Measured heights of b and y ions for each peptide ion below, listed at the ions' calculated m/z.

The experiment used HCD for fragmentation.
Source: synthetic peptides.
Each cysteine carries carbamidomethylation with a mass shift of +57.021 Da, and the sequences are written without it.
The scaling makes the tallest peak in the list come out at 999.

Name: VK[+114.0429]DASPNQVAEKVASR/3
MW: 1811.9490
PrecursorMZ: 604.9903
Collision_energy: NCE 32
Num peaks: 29
175.119 90 y1
262.151 40 y2
280.679 40 y5^2+
333.188 140 y3
342.214 130 b2
380.719 80 y7^2+
413.706 60 b7^2+
430.253 60 y8^2+
432.257 240 y4
457.241 70 b3
477.736 150 b8^2+
494.283 70 y9^2+
528.278 40 b4
551.304 60 y10^2+
560.352 220 y5
599.831 819 y11^2+
615.310 310 b5
643.347 400 y12^2+
678.865 270 y13^2+
689.394 290 y6
736.379 999 y14^2+
760.431 979 y7
826.405 110 b7
857.448 110 y15^2+
859.500 320 y8
954.464 110 b8
987.558 120 y9
1101.601 80 y10
1198.654 120 y11

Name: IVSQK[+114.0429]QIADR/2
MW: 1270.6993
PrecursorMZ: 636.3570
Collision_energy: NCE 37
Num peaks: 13
175.119 310 y1
213.160 170 b2
290.146 80 y2
300.192 20 b3
361.183 240 y3
422.735 50 y6^2+
474.267 200 y4
530.281 70 y8^2+
602.326 350 y5
844.464 390 y6
972.522 110 y7
1059.554 999 y8
1158.623 120 y9

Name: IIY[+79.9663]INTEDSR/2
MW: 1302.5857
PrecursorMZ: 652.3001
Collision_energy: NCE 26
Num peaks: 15
175.119 20 y1
227.175 300 b2
262.151 190 y2
377.178 50 y3
470.205 410 b3
506.221 50 y4
583.289 90 b4
595.758 390 y9^2+
607.268 110 y5
697.332 40 b5
721.311 320 y6
834.395 290 y7
1042.449 30 b8
1077.425 999 y8
1190.509 60 y9

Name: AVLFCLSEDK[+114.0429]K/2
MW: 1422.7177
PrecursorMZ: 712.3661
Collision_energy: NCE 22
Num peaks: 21
147.113 170 y1
171.113 210 b2
284.197 350 b3
389.251 210 y2
431.265 130 b4
497.237 60 y7^2+
504.278 110 y3
570.771 390 y8^2+
591.296 90 b5
627.313 999 y9^2+
633.320 160 y4
676.848 60 y10^2+
704.380 460 b6
720.352 450 y5
791.412 40 b7
833.436 350 y6
993.467 579 y7
1035.482 130 b9
1140.535 559 y8
1253.620 170 y9
1277.620 90 b10

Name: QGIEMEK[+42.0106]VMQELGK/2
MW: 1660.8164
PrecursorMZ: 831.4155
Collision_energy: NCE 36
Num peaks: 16
147.113 290 y1
186.087 709 b2
204.134 859 y2
299.171 699 b3
317.218 719 y3
446.261 430 y4
559.254 90 b5
574.320 340 y5
705.360 999 y6
804.428 539 y7
858.403 30 b7
957.471 40 b8
974.534 360 y8
1103.577 290 y9
1234.617 260 y10
1363.660 180 y11

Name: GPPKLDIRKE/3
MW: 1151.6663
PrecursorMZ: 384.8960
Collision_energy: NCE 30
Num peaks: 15
148.060 30 y1
155.081 200 b2
252.134 10 b3
273.174 440 y4^2+
276.155 30 y2
387.229 20 y6^2+
432.257 70 y3
451.277 300 y7^2+
499.803 999 y8^2+
545.341 350 y4
548.330 40 y9^2+
608.340 90 b6
660.367 200 y5
773.452 490 y6
901.547 120 y7

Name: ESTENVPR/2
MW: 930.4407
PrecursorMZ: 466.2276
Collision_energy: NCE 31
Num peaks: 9
175.119 150 y1
217.082 50 b2
272.172 999 y2
358.190 30 y6^2+
371.240 290 y3
485.283 759 y4
614.326 370 y5
715.373 300 y6
802.405 80 y7

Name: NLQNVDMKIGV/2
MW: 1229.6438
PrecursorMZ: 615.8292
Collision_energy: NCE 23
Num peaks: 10
118.086 32 y1
175.108 32 y2
228.134 64 b2
502.266 32 y9^2+
557.290 999 b10^2+
569.304 32 b5
662.354 97 y6
875.466 97 y8
1003.524 64 y9
1113.572 161 b10

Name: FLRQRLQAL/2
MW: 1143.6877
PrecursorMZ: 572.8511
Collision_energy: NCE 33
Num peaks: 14
132.102 571 y1
203.139 571 y2
261.160 500 b2
331.198 71 y3
351.214 856 b5^2+
407.756 642 b6^2+
417.261 428 b3
442.775 357 y7^2+
471.785 500 b7^2+
507.304 285 b8^2+
600.383 285 y5
701.421 143 b5
728.441 999 y6
814.505 143 b6

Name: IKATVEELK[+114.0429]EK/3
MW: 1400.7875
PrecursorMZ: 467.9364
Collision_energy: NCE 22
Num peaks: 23
147.113 80 y1
242.186 150 b2
257.173 50 b5^2+
259.650 60 y3^2+
276.155 370 y2
316.192 220 y4^2+
321.695 270 b6^2+
380.714 110 y5^2+
386.216 300 b7^2+
442.758 60 b8^2+
445.235 70 y6^2+
494.769 70 y7^2+
513.340 190 b5
518.293 999 y3
563.827 250 b9^2+
580.812 330 y9^2+
628.348 140 b10^2+
631.377 500 y4
642.382 280 b6
644.859 500 y10^2+
760.420 549 y5
771.425 659 b7
889.463 150 y6

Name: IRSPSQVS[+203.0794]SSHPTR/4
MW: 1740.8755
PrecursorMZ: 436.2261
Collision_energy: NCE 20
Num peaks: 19
227.642 30 b4^2+
255.643 20 y4^2+
270.192 30 b2
271.158 230 b5^2+
335.188 370 b6^2+
342.675 30 y6^2+
357.224 70 b3
373.219 200 y3
384.722 290 b7^2+
401.198 80 y9^3+
487.731 999 y7^2+
510.278 30 y4
537.265 629 y8^2+
541.309 360 b5
601.294 130 y9^2+
644.810 30 y10^2+
669.368 999 b6
684.342 150 y6
768.436 90 b7

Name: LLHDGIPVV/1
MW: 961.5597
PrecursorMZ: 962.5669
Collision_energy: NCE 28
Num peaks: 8
314.207 40 y3
364.234 90 b3
479.261 70 b4
536.283 360 b5
649.367 999 b6
736.399 60 y7
746.420 30 b7
845.488 80 b8

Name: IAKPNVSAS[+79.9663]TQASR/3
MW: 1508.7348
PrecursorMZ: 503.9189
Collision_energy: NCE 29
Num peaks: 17
175.119 200 y1
185.128 370 b2
262.151 310 y2
312.197 100 b6^2+
313.223 80 b3
333.188 889 y3
461.247 999 y4
524.319 240 b5
562.294 320 y5
599.267 330 y11^2+
623.388 440 b6
663.314 190 y12^2+
698.833 220 y13^2+
710.420 210 b7
729.293 230 y6
800.330 80 y7
887.362 150 y8

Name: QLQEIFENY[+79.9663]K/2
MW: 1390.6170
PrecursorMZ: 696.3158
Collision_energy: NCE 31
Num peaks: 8
147.113 410 y1
242.150 300 b2
390.142 260 y2
504.185 330 y3
633.228 220 y4
780.296 999 y5
893.380 450 y6
1022.423 320 y7